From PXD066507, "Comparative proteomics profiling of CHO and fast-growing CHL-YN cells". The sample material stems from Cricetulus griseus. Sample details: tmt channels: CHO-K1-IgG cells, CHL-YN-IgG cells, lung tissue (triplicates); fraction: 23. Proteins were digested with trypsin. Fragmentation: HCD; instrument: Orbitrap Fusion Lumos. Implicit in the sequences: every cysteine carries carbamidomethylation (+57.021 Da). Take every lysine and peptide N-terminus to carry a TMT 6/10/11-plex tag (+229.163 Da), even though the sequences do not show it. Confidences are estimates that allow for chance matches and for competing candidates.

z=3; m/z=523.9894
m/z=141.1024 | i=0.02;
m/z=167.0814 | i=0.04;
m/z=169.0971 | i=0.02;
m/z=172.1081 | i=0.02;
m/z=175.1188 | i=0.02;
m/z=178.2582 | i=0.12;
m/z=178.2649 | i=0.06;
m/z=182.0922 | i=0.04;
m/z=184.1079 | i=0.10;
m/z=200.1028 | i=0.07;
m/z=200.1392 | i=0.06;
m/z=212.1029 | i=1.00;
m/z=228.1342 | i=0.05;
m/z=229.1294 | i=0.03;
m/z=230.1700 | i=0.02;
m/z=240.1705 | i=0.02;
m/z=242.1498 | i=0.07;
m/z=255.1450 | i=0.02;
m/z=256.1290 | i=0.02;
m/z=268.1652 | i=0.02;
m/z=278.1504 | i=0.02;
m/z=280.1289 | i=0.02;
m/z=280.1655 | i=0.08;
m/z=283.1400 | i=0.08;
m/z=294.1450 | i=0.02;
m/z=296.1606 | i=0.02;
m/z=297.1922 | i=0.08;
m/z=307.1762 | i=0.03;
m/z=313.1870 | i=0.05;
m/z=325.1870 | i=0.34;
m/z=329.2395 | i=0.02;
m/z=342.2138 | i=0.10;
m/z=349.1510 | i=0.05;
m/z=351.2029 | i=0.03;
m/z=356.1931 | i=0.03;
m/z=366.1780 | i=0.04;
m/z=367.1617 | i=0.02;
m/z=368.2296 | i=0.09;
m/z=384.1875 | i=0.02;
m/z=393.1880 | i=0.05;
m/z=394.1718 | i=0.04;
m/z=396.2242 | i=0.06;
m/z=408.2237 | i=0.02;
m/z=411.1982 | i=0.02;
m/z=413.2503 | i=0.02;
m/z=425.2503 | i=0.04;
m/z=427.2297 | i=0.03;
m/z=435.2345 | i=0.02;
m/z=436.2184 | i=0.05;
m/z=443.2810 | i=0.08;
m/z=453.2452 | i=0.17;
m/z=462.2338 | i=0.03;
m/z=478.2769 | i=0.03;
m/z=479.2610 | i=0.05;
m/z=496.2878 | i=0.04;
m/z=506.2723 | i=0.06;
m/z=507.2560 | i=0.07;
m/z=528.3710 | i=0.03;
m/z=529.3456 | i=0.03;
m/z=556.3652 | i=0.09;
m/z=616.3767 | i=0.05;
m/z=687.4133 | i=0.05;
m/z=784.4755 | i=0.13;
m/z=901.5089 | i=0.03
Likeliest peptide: VNILDVASGALLR
ID confidence: 0.90
Molecular formula: C67[13C]4H125N18[15N]O20
Calculated monoisotopic mass: 1568.9453 Da
Mass error: +0.7 ppm
Explained intensity: 13%
Backbone bonds with an ion: 9 of 12
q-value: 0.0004
Observed mass: 1568.946 Da
Order not fixed by the main ion series: G9-L12
Ions assigned: [(175.12, "y1+"), (529.35, "y5+"), (616.38, "y6+"), (687.41, "y7+"), (901.51, "y9+"), (329.24, "b1+"), (443.28, "b2+"), (556.37, "b3+"), (784.48, "b5+"), (528.37, "a3+"), (230.17, "intact tag")]